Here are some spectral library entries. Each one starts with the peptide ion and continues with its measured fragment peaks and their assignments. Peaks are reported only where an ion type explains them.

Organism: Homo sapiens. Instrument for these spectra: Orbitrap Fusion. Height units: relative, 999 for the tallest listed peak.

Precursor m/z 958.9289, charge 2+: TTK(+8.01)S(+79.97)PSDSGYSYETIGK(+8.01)
136.076 78 imm(Y)
137.117 999 y1-H2O
155.128 62 y1
194.139 55 y2-H2O
203.103 76 b2
212.150 344 y2
238.166 96 internal TK(+8.01)
321.204 68 b3-H2O
325.235 146 y3
339.214 152 b3
408.238 311 b4-H3PO4
426.284 159 y4
555.329 80 y5
718.395 70 y6
740.847 106 y14-H3PO4^2
805.425 120 y7
808.901 91 y15-H3PO4^2
857.900 73 y15^2
909.952 144 parent-H3PO4^2
1112.547 129 y10
1227.589 66 y11
1393.634 57 b13-H3PO4
1411.664 328 y13
1480.685 251 y14-H3PO4
Est. probability: 0.98

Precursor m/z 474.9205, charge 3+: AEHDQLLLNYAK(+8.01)
136.075 418 imm(Y)
137.116 260 y1-H2O
155.127 187 y1
226.164 589 y2
228.135 559 internal LN
244.093 158 internal DQ
250.119 202 internal NY-CO
253.094 204 internal HD
278.116 252 internal NY
389.229 537 y3
391.199 228 internal LNY
453.174 261 b4
486.250 184 y4-NH3
503.271 566 y4
581.235 981 b5
616.357 999 y5
666.323 241 a6
694.320 918 b6
729.442 472 y6
Est. probability: 0.99